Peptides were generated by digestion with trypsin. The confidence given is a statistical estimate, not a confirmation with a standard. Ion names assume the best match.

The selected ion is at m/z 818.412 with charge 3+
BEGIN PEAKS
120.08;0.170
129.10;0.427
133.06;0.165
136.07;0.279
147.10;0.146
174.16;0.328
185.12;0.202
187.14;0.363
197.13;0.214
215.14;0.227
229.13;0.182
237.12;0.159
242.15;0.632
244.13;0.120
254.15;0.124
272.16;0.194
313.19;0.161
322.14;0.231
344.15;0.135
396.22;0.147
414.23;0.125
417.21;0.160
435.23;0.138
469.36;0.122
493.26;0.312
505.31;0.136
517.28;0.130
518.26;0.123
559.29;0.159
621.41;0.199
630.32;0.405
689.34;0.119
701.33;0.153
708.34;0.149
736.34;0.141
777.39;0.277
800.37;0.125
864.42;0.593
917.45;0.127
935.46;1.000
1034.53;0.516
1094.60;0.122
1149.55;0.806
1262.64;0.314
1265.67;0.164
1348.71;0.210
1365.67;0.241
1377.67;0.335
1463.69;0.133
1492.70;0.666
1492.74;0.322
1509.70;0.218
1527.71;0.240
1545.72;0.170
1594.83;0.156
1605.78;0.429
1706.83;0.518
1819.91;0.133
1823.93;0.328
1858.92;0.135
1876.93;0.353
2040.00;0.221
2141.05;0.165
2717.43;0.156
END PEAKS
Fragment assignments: 493.26 [y5+], 630.32 [y6+], 777.39 [y7+], 864.42 [y8+], 935.46 [y9+], 1034.53 [y10+], 1149.55 [y11+], 1262.64 [y12+], 1377.67 [y13+], 689.34 [y13++], 1492.70 [y14+], 1605.78 [y15+], 1706.83 [y16+], 1819.91 [y17+], 1876.93 [y18+], 2040.00 [y19+], 2141.05 [y20+], 242.15 [b3+], 313.19 [b4+], 414.23 [b5+], 917.45 [y9-H2O+], 1858.92 [y18-H2O+], 396.22 [b5-H2O+], 559.29 [b6-H2O+], 272.16 [int(GLT)], 344.15 [int(IDD)], 435.23 [int(TYGL)], 120.08 [imm. F], 136.07 [imm. Y]
Proposed peptide: GALATYGLTIDDLDVASFHGTSTK
ID confidence: 99%
Modified residues: none